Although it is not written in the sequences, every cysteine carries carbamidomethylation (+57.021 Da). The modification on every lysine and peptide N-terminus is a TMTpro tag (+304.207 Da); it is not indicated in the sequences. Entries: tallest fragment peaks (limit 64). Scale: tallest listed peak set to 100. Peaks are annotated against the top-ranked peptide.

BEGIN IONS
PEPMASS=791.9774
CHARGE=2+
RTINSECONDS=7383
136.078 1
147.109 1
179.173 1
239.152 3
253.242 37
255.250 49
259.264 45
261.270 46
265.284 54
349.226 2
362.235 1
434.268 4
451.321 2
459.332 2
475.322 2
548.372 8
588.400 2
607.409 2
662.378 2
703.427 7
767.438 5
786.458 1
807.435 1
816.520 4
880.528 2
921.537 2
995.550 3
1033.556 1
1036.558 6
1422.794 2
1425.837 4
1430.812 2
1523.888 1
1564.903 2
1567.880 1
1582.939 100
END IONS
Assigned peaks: y1 = 451.321 | y3 = 607.409 | y4 = 767.438 | y5 = 880.528 | y6 = 995.550 | b1 = 362.235 | b2 = 475.322 | b3 = 588.400 | b4 = 703.427 | b5 = 816.520 | b7 = 1033.556 | p = 1582.939
Peptide call: GLLDICGVK
Probability correct: 90%
PTMs: only the fixed ones
Theoretical neutral mass: 1581.9409 Da
Error: -0.4 ppm
Intensity explained: 32%
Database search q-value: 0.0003
Precursor neutral mass: 1581.940 Da
Order not shown by the fragments: none

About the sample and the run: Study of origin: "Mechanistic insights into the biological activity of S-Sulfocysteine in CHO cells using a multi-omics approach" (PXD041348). Sample origin: Cricetulus griseus. The sample: run type: fraction series; strain: CHO-K1 GS; material: cells; extract: tryptic peptides, high pH reversed-phase fraction; fraction: fraction 3. Digestion protease: trypsin. MS/MS acquired on timsTOF Pro.